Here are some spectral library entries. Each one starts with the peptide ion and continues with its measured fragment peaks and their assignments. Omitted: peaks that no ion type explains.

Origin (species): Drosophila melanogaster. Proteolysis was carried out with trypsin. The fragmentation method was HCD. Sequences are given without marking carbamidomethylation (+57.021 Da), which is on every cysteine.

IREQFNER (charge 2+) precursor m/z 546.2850
101.072 = 9.3 = imm Q
112.088 = 28.1 = imm R-NH3
120.081 = 15.4 = imm F
158.093 = 20.1 = y1-NH3
175.120 = 100.0 = y1
253.167 = 60.2 = b2-NH3
399.236 = 11.8 = b3
527.297 = 22.8 = b4
537.772 = 12.9 = prec-NH3++
674.363 = 15.9 = b5
693.330 = 21.2 = y5
788.407 = 26.6 = b6
822.375 = 77.6 = y6
889.455 = 28.5 = a7
917.450 = 37.6 = b7
961.453 = 27.6 = y7-NH3
Conf.: very high

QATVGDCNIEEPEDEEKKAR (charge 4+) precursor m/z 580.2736
102.056 = 14.6 = imm E
133.044 = 16.1 = imm C(cam)
172.109 = 5.8 = a2
175.120 = 16.6 = y1
200.104 = 9.5 = b2
246.157 = 12.9 = y2
283.141 = 10.5 = b3-H2O
284.125 = 5.7 = b3-NH3
301.152 = 6.1 = b3
329.184 = 6.5 = int(ATVG)
342.131 = 8.8 = int(PED)
374.252 = 12.7 = y3
382.210 = 19.2 = b4-H2O
383.193 = 7.6 = b4-NH3
400.222 = 10.5 = b4
438.234 = 7.5 = y7++
439.232 = 7.9 = b5-H2O
502.348 = 7.5 = y4
542.278 = 5.6 = y9-H2O++
551.283 = 100.0 = y9++
554.260 = 19.5 = b6-H2O
572.270 = 15.3 = b6
606.799 = 39.2 = y10-H2O++
615.804 = 9.4 = y10++
631.392 = 11.9 = y5
671.321 = 36.2 = y11-H2O++
680.326 = 35.7 = y11++
714.291 = 9.1 = b7-H2O
736.867 = 7.4 = y12++
760.434 = 12.5 = y6
828.334 = 17.2 = b8-H2O
846.346 = 19.6 = b8
875.461 = 20.8 = y7
1004.502 = 11.4 = y8
1101.559 = 34.6 = y9
Conf.: very high

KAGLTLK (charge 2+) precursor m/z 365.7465
101.108 = 3.9 = a1
129.103 = 100.0 = y1-H2O
130.087 = 39.4 = y1-NH3
147.113 = 54.3 = y1
183.113 = 8.1 = b2-NH3
240.135 = 4.8 = b3-NH3
242.151 = 3.5 = int(AGL)
242.187 = 4.7 = y2-H2O
254.151 = 8.9 = int(GLT-H2O)
260.198 = 30.1 = y2
272.161 = 6.9 = int(GLT)
343.199 = 8.9 = int(AGLT)
343.235 = 2.9 = y3-H2O
353.220 = 4.5 = b4-NH3
357.232 = 17.5 = prec-NH3++
361.246 = 24.0 = y3
385.246 = 3.2 = int(GLTL)
443.299 = 3.6 = a5
453.284 = 5.9 = b5-H2O
454.265 = 4.9 = b5-NH3
471.296 = 4.2 = b5
474.330 = 12.1 = y4
513.342 = 16.4 = y5-H2O
531.354 = 30.7 = y5
556.384 = 3.8 = a6
584.383 = 9.0 = b6
602.390 = 77.0 = y6
Conf.: very high

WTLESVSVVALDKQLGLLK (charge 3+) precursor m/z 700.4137
102.056 = 6.1 = imm E
129.103 = 15.1 = y1-H2O
130.087 = 7.4 = y1-NH3
147.113 = 14.1 = y1
159.092 = 100.0 = imm W
187.145 = 11.7 = y3++
256.129 = 5.2 = int(SVS-H2O)
260.140 = 13.8 = a2
260.198 = 10.7 = y2
270.125 = 15.6 = b2-H2O
274.141 = 5.1 = int(SVS)
288.136 = 21.1 = b2
312.157 = 7.3 = int(LES-H2O)
330.169 = 5.0 = int(LES)
344.182 = 5.2 = int(TLE)
357.214 = 5.1 = int(LDK)
401.219 = 5.8 = b3
403.182 = 5.2 = int(ESVS)
430.304 = 9.5 = y4
543.388 = 5.8 = y5
671.449 = 7.0 = y6
692.435 = 6.9 = y13++
785.490 = 7.9 = y15++
799.543 = 14.7 = y7
850.006 = 12.2 = y16++
906.547 = 8.1 = y17++
914.575 = 20.8 = y8
1027.652 = 17.7 = y9
1098.695 = 40.6 = y10
1197.762 = 36.3 = y11
1296.823 = 6.1 = y12
1383.858 = 16.8 = y13
Conf.: very high

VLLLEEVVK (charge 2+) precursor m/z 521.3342
129.103 = 2.8 = y1-H2O
130.087 = 2.7 = y1-NH3
147.114 = 5.5 = y1
185.166 = 100.0 = a2
199.182 = 15.0 = int(LL-CO)
213.161 = 50.6 = b2
215.140 = 1.2 = int(LE-CO)
227.177 = 8.9 = int(LL)
229.120 = 1.6 = int(EV)
243.135 = 3.6 = int(LE)
246.183 = 8.6 = y2
259.094 = 4.1 = int(EE)
326.245 = 6.3 = b3
328.188 = 1.3 = int(EVV)
340.152 = 2.0 = int(EEV-H2O)
345.251 = 5.8 = y3
356.220 = 3.4 = int(LLE)
358.162 = 6.0 = int(EEV)
372.178 = 7.3 = int(LEE)
457.232 = 1.5 = int(EEVV)
457.265 = 1.3 = y4-NH3
471.248 = 9.9 = int(LEEV)
474.294 = 10.2 = y4
485.263 = 8.7 = int(LLEE)
603.338 = 19.9 = y5
697.419 = 1.6 = b6
698.413 = 1.3 = y6-H2O
716.423 = 36.3 = y6
829.507 = 70.4 = y7
942.591 = 10.8 = y8
Conf.: very high